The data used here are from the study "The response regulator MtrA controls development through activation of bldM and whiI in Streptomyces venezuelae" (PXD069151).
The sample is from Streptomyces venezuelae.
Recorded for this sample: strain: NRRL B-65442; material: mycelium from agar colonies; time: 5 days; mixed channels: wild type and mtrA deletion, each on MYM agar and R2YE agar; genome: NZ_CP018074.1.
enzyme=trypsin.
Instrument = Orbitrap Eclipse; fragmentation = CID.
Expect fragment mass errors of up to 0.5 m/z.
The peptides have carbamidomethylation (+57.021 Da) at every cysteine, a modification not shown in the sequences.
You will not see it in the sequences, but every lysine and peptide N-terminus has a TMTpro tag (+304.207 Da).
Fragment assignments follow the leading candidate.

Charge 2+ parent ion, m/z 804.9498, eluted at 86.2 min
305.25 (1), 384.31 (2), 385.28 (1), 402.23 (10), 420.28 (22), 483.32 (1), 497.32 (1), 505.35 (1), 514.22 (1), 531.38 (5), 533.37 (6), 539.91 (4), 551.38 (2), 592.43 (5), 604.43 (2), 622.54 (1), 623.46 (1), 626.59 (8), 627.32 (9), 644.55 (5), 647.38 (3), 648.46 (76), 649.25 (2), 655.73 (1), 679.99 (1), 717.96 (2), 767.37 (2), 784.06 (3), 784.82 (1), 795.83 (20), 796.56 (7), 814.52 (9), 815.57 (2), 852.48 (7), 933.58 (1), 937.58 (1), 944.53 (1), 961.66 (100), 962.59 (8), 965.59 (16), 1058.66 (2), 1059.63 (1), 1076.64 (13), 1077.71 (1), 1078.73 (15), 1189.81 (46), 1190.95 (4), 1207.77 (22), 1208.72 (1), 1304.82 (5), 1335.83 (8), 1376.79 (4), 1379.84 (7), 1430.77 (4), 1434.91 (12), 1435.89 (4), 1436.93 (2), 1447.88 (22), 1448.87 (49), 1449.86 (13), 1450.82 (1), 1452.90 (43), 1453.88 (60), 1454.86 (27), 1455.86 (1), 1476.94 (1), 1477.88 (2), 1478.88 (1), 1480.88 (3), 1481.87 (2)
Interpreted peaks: {"402.23": "y3+ +QVR", "531.38": "y4+ +E", "644.55": "y5+ +I", "814.52": "y7+ +GL", "961.66": "y8+ +F", "1076.64": "y9+ +D", "1189.81": "y10+ +L", "420.28": "b1+ +D", "533.37": "b2+ +L", "648.46": "b3+ +D", "852.48": "b5+ +FG", "965.59": "b6+ +L", "1078.73": "b7+ +I", "1207.77": "b8+ +E", "1335.83": "b9+ +Q", "1434.91": "b10+ +V", "795.83": "p-H2O++", "815.57": "y7+ iso1", "962.59": "y8+ iso1", "1077.71": "y9+ iso1", "1190.95": "y10+ iso1", "1208.72": "b8+ iso1", "1435.89": "b10+ iso1"}
Matches:
1) DLDFGLIEQVR [0.99]
Elemental formula: C66[13C]7H118N16[15N]2O22
Error: +0.4 ppm
Intensity explained: 56%
Protein's organism: Streptomyces venezuelae
Measured neutral mass: 1607.885 Da
Residues whose order the peaks leave open: none